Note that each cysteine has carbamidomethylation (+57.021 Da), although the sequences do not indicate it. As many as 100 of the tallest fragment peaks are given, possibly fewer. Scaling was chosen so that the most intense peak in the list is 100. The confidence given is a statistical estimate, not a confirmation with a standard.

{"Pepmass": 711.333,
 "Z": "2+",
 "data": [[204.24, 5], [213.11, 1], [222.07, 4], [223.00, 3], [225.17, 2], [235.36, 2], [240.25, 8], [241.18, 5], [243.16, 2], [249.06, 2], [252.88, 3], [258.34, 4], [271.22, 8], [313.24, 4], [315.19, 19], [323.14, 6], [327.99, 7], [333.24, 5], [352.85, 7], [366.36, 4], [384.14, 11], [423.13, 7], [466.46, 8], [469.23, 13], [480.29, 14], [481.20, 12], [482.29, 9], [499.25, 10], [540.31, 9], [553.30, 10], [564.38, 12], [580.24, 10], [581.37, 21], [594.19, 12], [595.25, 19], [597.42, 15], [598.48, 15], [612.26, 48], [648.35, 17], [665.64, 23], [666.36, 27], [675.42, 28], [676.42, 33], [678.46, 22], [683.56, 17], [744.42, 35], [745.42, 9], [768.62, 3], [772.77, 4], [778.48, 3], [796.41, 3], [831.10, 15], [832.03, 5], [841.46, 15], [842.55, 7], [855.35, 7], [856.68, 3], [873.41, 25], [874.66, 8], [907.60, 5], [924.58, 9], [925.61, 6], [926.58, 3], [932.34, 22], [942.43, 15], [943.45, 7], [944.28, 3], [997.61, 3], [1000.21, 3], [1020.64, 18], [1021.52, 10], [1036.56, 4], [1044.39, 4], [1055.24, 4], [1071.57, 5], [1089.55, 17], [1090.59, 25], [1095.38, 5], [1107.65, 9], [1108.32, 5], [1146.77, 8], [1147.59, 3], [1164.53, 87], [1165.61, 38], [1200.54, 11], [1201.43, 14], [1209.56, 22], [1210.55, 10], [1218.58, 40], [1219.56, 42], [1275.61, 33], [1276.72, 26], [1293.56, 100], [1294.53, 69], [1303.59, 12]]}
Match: KEGSFEYTFEGK [very high]
Bond coverage: 11 of 11
From protein: Methyl-accepting chemotaxis protein TlpB (tlpB, P39217)
Order not fixed by the main ion series: none
Fragment matches: {"204.24": "y2", "240.25": "b2-H2O", "258.34": "b2", "315.19": "b3", "333.24": "y3", "384.14": "b4-H2O", "480.29": "y4", "564.38": "y5-NH3", "581.37": "y5", "678.46": "b6", "744.42": "y6", "745.42": "y6 isotope", "841.46": "b7", "842.55": "b7 isotope", "855.35": "y7-H2O", "873.41": "y7", "942.43": "b8", "943.45": "b8 isotope", "1020.64": "y8", "1021.52": "y8 isotope", "1071.57": "b9-H2O", "1089.55": "b9", "1107.65": "y9", "1164.53": "y10", "1165.61": "y10 isotope", "1200.54": "b10-H2O", "1218.58": "b10", "1275.61": "b11", "1276.72": "b11 isotope", "1293.56": "y11", "1294.53": "y11 isotope"}

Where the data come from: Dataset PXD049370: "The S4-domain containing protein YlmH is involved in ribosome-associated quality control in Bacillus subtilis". Sample species: Bacillus subtilis subsp. subtilis str. 168. Conditions of this sample: strain: 168; material: cells; medium: LB; extract: anti-FLAG affinity pull-down, in-gel tryptic digest. For digestion, trypsin was used. Instrument used: Q Exactive Plus. Fragment m/z values are accurate only to about 0.5.